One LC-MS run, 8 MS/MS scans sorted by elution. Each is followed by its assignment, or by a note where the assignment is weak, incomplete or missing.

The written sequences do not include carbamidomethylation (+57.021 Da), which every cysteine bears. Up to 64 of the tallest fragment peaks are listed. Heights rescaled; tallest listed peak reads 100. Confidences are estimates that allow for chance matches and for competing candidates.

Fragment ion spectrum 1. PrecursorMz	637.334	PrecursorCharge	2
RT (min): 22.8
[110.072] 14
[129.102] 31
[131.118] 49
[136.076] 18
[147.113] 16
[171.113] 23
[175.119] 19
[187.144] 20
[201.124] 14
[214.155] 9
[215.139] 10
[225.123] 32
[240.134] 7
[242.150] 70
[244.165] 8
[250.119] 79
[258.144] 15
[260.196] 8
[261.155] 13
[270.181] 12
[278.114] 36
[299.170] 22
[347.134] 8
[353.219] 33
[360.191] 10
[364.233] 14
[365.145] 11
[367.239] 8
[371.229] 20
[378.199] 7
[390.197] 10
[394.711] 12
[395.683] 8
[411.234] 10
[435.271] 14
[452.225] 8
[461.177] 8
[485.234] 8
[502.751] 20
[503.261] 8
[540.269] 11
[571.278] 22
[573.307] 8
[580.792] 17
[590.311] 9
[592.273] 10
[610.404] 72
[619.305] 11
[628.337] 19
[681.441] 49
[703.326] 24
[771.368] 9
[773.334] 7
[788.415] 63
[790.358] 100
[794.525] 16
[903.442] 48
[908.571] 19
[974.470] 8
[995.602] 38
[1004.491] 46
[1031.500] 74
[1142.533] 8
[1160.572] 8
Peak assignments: {"y1 +K": 147.113, "y2 +N": 261.155, "y3 +E": 390.197, "y5 +SL": 590.311, "y7 +PT": 788.415, "y7++": 394.711, "y8 +D": 903.442, "y8++": 452.225, "y9 +A": 974.470, "y10 +G": 1031.500, "b2 +LQ": 242.150, "b3 +G": 299.170, "b5 +AD": 485.234, "y1-H2O": 129.102, "y11-NH3": 1142.533, "y11-H2O++": 571.278, "b2-NH3": 225.123, "a2": 214.155}
What it could be:
- LQGADPTSLENK selected as M+1 90%
Modifications: none
Calculated mass: 1271.6357 Da
Explained intensity: 32%
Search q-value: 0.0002

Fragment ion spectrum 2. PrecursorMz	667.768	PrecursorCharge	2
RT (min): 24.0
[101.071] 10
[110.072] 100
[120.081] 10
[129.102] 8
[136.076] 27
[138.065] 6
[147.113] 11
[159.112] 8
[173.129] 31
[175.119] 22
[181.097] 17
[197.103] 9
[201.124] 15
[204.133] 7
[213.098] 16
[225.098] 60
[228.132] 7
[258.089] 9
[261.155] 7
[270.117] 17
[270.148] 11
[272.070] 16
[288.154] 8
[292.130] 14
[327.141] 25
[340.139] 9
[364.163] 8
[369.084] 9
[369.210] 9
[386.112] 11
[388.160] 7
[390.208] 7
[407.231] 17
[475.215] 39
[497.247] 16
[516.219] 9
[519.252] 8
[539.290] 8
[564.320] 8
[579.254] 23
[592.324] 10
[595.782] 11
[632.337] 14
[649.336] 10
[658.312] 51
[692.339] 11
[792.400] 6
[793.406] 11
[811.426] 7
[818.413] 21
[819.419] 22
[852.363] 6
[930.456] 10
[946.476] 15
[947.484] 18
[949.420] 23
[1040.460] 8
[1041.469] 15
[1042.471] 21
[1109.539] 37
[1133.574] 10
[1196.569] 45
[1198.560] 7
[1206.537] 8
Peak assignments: {"y1 +K": 147.113, "y2 +G": 204.133, "y3 +C": 364.163, "y5 +SQ": 579.254, "y6 +L": 692.339, "y7 +C": 852.363, "y8 +P": 949.420, "y8++": 475.215, "b2 +CQ(-nh3)": 272.070, "b3 +N": 386.112, "y1-H2O": 129.102, "b3-NH3": 369.084, "immonium Q": 101.071}
What it could be:
- CQ(-nh3)NPCLSQCGK 50%
- CQN(-nh3)PCLSQCGK 25%

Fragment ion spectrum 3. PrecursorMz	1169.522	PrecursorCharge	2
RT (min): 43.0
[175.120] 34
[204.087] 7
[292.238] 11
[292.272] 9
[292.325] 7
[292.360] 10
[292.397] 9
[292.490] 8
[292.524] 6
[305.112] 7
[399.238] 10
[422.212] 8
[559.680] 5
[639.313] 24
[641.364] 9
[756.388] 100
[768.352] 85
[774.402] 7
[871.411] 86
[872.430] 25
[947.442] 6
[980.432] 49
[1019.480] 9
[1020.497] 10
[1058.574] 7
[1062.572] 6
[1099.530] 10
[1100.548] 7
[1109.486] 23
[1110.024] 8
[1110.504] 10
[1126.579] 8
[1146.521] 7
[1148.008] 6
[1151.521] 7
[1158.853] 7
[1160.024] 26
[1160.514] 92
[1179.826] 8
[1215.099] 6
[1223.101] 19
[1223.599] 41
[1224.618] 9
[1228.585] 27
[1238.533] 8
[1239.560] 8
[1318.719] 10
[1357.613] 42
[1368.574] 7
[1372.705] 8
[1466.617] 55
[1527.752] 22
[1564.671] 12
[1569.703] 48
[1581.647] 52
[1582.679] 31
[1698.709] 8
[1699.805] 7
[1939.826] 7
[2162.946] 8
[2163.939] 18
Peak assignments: {"y1 +R": 175.120, "y5": 639.313, "y6 +E": 768.352, "y8 +PD": 980.432, "y9 +E": 1109.486, "y10 +E": 1238.533, "y12 +VE": 1466.617, "y13 +D": 1581.647, "b3 +RLE": 399.238, "b5 +IE": 641.364, "b6 +D": 756.388, "b7 +D": 871.411, "b9 +VE": 1099.530, "b10 +E": 1228.585, "b11 +E": 1357.613, "b13 +PD": 1569.703, "b14 +E": 1698.709, "b18": 2162.946, "y18-NH3": 2163.939, "precursor-H2O++": 1160.024, "precursor-NH3++": 1160.514}
What it could be:
- RLEIEDDVEEEPDETFSER selected as M+1 99%
Modifications: none
Calculated mass: 2336.0292 Da
Explained intensity: 66%
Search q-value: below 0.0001

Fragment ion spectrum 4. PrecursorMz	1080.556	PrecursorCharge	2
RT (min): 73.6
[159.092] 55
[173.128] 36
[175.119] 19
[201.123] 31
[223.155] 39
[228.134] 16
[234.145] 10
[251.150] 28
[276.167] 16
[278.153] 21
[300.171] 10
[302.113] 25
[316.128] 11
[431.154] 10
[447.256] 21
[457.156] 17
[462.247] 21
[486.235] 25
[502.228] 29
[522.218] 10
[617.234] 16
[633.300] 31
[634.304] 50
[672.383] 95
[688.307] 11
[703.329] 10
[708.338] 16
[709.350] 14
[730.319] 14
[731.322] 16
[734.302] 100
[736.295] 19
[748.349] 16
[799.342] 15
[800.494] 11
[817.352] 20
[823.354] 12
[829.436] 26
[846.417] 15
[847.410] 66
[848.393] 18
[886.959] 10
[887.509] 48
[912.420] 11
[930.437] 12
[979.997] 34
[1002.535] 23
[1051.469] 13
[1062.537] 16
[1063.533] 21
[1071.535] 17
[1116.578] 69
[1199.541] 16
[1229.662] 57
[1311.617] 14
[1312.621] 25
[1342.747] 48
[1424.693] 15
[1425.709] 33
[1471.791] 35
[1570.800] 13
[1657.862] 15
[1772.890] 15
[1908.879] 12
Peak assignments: {"y1 +R": 175.119, "y2 +T": 276.167, "y3 +W": 462.247, "y5 +PI": 672.383, "y7 +SK": 887.509, "y8 +D": 1002.535, "y9 +N": 1116.578, "y10 +L": 1229.662, "y11 +L": 1342.747, "y12 +E": 1471.791, "y13 +W": 1657.862, "y13++": 829.436, "y14 +D": 1772.890, "y14++": 886.959, "y15++ +W": 979.997, "b2 +TV": 201.123, "b4 +WD": 502.228, "b5 +W": 688.307, "b6 +E": 817.352, "b7 +L": 930.437, "b6-H2O": 799.342, "b7-H2O": 912.420, "a2": 173.128, "precursor-NH3++": 1071.535, "int LN": 228.134, "int IW": 300.171, "int WD": 302.113, "int WE": 316.128, "int DWE": 431.154, "int WDWE": 617.234, "immonium W": 159.092}
What it could be:
- TVWDWELLNDSKPIWTR selected as M+1 99%
Modifications: none
Calculated mass: 2158.0847 Da
Explained intensity: 53%
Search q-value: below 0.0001

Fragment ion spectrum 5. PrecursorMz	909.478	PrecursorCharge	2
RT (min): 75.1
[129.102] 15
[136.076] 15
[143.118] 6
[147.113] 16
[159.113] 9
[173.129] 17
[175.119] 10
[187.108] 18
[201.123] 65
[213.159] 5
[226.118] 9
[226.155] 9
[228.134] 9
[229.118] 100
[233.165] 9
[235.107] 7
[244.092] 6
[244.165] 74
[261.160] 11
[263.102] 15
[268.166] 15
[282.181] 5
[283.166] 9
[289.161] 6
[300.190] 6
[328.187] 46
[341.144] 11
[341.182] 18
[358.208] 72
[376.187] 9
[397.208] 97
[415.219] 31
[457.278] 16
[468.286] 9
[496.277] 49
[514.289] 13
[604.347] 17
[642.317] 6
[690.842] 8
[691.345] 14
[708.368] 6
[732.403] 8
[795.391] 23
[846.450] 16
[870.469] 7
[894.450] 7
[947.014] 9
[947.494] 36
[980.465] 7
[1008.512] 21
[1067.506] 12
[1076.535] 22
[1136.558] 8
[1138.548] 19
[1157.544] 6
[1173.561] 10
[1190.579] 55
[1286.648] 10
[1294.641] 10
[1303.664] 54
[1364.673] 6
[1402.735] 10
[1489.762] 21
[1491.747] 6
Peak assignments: {"y1 +K": 147.113, "y2 +P": 244.165, "y3 +N": 358.208, "y4 +V": 457.278, "y5 +F": 604.347, "y6 +Q": 732.403, "y7 +N": 846.450, "y8 +T": 947.494, "y9 +E": 1076.535, "y10 +N": 1190.579, "y11 +L": 1303.664, "y12 +V": 1402.735, "y13 +S": 1489.762, "b2 +DL": 229.118, "b3 +V": 328.187, "b4 +S": 415.219, "b5 +V": 514.289, "y1-H2O": 129.102, "y2-H2O": 226.155, "y3-NH3": 341.182, "y10-NH3": 1173.561, "y11-NH3": 1286.648, "b4-H2O": 397.208, "b5-H2O": 496.277, "a2": 201.123, "a3": 300.190, "int VS-CO": 159.113, "int VS": 187.108, "int LV": 213.159, "int LN": 228.134, "int NE": 244.092}
What it could be:
- DLVSVLNETNQFVNPK selected as M+1 99%
Modifications: none
Calculated mass: 1815.9367 Da
Explained intensity: 73%
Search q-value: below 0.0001

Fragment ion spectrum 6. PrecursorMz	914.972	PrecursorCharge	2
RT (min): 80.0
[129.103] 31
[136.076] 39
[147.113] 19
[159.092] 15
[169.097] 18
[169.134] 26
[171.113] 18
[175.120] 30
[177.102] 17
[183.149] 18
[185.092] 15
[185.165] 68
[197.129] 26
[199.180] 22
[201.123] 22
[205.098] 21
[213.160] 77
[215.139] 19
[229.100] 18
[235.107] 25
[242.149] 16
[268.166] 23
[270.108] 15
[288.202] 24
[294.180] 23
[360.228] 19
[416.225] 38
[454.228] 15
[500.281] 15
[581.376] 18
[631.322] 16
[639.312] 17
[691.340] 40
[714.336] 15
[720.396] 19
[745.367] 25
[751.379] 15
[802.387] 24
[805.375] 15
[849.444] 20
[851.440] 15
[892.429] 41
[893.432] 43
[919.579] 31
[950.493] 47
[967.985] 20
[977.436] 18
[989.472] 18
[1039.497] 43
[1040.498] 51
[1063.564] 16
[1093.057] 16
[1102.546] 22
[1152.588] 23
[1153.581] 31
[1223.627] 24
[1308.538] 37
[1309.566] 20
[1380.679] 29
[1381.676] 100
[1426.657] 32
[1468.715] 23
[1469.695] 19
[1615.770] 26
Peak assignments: {"y1 +R": 175.120, "y4 +PSG": 416.225, "y6 +TN": 631.322, "y7 +N": 745.367, "y8 +F": 892.429, "y9 +F": 1039.497, "y10 +L": 1152.588, "y12 +PM": 1380.679, "b2 +IV": 213.160, "b3 +F": 360.228, "a2": 185.165, "y8 iso1": 893.432, "y9 iso1": 1040.498, "y12 iso1": 1381.676}
What it could be:
- IVFSPMLFFNTNPSGR selected as M+2 99%
Modifications: none
Calculated mass: 1825.9185 Da
Explained intensity: 35%
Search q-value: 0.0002

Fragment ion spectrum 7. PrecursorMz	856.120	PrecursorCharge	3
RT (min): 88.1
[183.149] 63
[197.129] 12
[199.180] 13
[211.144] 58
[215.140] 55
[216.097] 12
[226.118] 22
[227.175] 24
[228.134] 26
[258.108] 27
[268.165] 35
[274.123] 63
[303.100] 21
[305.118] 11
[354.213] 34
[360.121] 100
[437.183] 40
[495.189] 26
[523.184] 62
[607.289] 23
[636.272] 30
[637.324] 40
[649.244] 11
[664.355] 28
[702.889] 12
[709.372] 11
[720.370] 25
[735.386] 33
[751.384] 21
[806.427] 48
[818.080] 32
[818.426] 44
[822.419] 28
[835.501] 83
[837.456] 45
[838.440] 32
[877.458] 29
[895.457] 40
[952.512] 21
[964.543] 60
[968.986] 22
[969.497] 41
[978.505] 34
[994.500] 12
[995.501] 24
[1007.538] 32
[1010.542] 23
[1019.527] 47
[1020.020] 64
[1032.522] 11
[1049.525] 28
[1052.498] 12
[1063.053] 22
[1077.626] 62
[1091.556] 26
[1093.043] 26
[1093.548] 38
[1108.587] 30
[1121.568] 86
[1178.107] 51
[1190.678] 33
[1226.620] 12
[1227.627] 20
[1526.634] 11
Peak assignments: {"y7": 837.456, "y19++": 1121.568, "y20++ +I": 1178.107, "y21++ +P": 1226.620, "b2 +LP": 211.144, "a2": 183.149}
What it could be:
- LPIQELFMQNNSLSILPDAFFK selected as M+1 35%

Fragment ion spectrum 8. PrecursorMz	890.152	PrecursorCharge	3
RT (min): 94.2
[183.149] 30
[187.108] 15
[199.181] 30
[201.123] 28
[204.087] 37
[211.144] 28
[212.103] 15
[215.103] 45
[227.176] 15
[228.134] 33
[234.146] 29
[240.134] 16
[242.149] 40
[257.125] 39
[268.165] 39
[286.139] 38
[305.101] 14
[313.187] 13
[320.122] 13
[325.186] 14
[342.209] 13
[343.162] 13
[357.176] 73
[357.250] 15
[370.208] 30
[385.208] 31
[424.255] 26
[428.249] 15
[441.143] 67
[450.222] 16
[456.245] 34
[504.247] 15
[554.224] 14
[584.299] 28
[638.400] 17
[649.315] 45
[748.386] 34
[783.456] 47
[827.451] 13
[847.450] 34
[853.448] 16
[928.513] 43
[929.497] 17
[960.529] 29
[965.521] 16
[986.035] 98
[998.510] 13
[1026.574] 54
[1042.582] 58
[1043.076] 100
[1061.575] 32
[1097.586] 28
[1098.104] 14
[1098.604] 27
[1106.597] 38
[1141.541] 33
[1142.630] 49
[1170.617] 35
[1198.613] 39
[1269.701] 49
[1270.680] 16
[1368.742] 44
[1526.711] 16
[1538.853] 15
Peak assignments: {"y2 +SK": 234.146, "y4 +SE": 450.222, "y7 +GAA": 649.315, "y8 +V": 748.386, "y9 +V": 847.450, "y10 +I": 960.529, "y11 +T": 1061.575, "y13 +AH": 1269.701, "y14 +V": 1368.742, "y16 +AV": 1538.853, "y19++ +GFI": 928.513, "y20++ +D": 986.035, "y21++ +I": 1042.582, "y22++ +Q": 1106.597, "y24++ +GA": 1170.617, "b2 +VD": 215.103, "b4 +LG": 385.208, "b5 +A": 456.245, "b6 +Q": 584.299, "y22-H2O++": 1097.586, "y22-NH3++": 1098.104, "b10-H2O": 998.510, "a2": 187.108, "a5": 428.249, "int VGA": 228.134, "int QI": 242.149, "int GAQ": 257.125, "int DLG": 286.139, "int AQI": 313.187, "int DGF": 320.122, "int QID": 357.176, "int LGAQ": 370.208, "y21++ iso1": 1043.076, "y22-NH3++ iso1": 1098.604}
What it could be:
- VDLGAQIDGFIAVVAHTIVVGAASESK selected as M+1 99%
Modifications: none
Calculated mass: 2666.4279 Da
Explained intensity: 62%
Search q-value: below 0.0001

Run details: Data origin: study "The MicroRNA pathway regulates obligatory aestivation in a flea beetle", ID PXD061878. The biological source of the sample is Psylliodes chrysocephalus. Experimental condition: material: whole body, adult females (pool of 4). Proteins were proteolysed with trypsin. Run on Q Exactive, fragmented with HCD.